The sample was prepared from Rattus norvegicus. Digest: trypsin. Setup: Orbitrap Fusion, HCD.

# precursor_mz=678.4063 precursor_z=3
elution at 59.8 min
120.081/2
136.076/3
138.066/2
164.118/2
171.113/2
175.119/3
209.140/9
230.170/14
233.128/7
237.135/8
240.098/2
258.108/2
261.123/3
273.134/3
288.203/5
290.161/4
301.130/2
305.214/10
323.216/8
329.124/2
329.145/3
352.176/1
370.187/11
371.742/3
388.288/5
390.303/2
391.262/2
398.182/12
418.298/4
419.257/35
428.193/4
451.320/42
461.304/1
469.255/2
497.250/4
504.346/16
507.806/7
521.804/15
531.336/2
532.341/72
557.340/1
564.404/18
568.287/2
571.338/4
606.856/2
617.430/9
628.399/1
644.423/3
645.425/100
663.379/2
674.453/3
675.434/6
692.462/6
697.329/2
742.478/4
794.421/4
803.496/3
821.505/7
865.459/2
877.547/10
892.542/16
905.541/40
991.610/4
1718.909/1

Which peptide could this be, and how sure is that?
[TMTpro]-NIIPYHVAEQLK[TMTpro]
ID confidence: 99%

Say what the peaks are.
{"451.320": "y1", "564.404": "y2", "692.462": "y3", "821.505": "y4", "892.542": "y5", "991.610": "y6", "419.257": "b1", "532.341": "b2", "645.425": "b3", "742.478": "b4", "905.541": "b5", "521.804": "b6++", "571.338": "b7++", "606.856": "b8++", "674.453": "y3-H2O", "675.434": "y3-NH3", "803.496": "y4-H2O", "628.399": "b3-NH3", "391.262": "a1", "504.346": "a2", "617.430": "a3", "877.547": "a5", "171.113": "internal VA", "209.140": "internal HV-CO", "233.128": "internal PY-CO", "237.135": "internal HV", "240.098": "internal EQ-H2O", "258.108": "internal EQ", "261.123": "internal PY", "273.134": "internal YH-CO", "301.130": "internal YH", "329.145": "internal AEQ", "398.182": "internal PYH", "497.250": "internal PYHV", "568.287": "internal PYHVA", "697.329": "internal PYHVAE", "136.076": "Y immonium", "305.214": "cleaved tag"}

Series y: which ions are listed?
y1, y2, y3, y4, y5 and y6.

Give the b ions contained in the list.
b1, b2, b3, b4, b5, b6, b7 and b8.

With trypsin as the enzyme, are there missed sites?
No, none.

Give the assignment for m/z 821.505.
m/z 821.505 is assigned as y4, that is, the last 4 residues (EQLK), charge 1+.